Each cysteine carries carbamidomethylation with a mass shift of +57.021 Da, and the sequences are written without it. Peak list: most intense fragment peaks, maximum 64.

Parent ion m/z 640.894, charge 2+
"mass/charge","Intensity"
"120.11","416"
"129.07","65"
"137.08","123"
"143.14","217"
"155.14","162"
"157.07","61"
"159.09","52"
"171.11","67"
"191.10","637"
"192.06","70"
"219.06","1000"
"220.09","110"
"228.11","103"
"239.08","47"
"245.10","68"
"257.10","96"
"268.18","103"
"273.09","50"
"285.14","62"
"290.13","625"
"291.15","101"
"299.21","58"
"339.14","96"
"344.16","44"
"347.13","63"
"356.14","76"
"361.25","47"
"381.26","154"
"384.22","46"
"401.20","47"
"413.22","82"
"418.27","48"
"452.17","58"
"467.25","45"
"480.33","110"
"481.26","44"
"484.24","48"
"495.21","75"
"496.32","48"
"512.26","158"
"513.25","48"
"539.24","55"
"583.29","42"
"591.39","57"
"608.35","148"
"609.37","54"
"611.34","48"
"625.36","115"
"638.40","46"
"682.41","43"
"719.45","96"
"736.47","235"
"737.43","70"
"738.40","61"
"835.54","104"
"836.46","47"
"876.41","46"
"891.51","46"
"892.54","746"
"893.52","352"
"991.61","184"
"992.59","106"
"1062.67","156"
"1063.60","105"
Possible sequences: {"AFAVGVQQVLLK(+8.01)": "99%"}
PTMs: a heavy SILAC label on K12
Molecular formula: C54[13C]6H101N13[15N]2O15
Intensity explained: 68%
Bonds covered: 10 of 11
Protein's organism: Homo sapiens
Measured neutral mass: 1279.773 Da
Stretches of unproven order: A1-F2
Identified fragments: 155.14 y1; 268.18 y2; 381.26 y3; 480.33 y4; 608.35 y5; 736.47 y6; 835.54 y7; 892.54 y8; 991.61 y9; 1062.67 y10; 219.06 b2; 290.13 b3; 137.08 y1-18; 591.39 y5-17; 719.45 y6-17; 191.10 a2; 361.25 a4; 120.11 Imm-F; 481.26 y4 isotope; 609.37 y5 isotope; 737.43 y6 isotope; 836.46 y7 isotope; 893.52 y8 isotope; 992.59 y9 isotope; 1063.60 y10 isotope

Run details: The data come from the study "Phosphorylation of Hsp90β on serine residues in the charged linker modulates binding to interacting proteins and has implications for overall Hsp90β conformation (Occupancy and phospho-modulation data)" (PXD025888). Sample source (organism): Homo sapiens. Analysis was carried out on Orbitrap Fusion. MS2 resolution: low (0.5 m/z tolerance).